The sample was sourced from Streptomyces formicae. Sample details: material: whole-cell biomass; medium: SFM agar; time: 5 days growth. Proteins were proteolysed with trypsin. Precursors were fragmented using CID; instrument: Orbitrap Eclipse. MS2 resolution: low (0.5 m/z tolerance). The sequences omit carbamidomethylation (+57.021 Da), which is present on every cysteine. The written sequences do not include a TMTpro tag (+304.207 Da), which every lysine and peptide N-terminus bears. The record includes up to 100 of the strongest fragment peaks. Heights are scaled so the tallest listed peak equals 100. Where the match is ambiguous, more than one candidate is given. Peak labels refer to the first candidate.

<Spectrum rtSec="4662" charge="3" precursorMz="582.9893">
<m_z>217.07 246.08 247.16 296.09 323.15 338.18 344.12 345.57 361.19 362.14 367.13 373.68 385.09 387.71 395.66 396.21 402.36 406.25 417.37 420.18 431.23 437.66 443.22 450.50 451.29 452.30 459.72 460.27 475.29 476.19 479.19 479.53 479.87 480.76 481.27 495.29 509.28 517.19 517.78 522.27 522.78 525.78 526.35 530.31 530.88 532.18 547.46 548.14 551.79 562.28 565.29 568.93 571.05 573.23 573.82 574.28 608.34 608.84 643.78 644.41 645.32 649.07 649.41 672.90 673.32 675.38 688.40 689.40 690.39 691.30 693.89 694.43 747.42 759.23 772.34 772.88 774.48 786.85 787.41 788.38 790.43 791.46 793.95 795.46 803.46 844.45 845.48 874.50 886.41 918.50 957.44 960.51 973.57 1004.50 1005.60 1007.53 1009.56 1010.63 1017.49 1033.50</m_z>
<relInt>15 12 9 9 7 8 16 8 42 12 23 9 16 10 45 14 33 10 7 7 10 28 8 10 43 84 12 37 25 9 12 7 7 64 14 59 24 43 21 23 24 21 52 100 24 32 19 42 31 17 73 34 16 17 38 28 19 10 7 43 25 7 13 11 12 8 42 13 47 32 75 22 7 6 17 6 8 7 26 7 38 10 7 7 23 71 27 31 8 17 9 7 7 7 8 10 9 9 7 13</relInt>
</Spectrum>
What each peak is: 246.08 is y2 | 361.19 is y3 | 460.27 is y4 | 573.23 is y5 | 688.40 is y6 | 787.41 is y7 | 844.45 is y8 | 957.44 is y9 | 479.19 is y9^2+ | 562.28 is b3 | 790.43 is b5 | 960.51 is b7 | 480.76 is b7^2+ | 530.31 is b8^2+ | 644.41 is b10^2+ | 786.85 is b13^2+ | 344.12 is y3-NH3 | 443.22 is y4-NH3 | 673.32 is b4-H2O | 362.14 is y3 isotope | 689.40 is y6 isotope | 788.38 is y7 isotope | 791.46 is b5 isotope | 845.48 is y8 isotope
Proposed sequence: GAEEVIGVDLVDAR (99%)
PTMs: only the fixed ones; Calculated monoisotopic mass: 1745.9484 Da; Precursor mass error: -1.3 ppm; Intensity explained: 29%; Cleavages seen: 10 of 13; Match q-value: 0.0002; Protein: Threonine dehydrogenase-related Zn-dependent dehydrogenase (KY5_7563, A0A291QLJ5); Position in protein: 202-215; Organism: Streptomyces formicae; Observed mass: 1745.946 Da; Order not shown by the fragments: G1-E3, E4-V5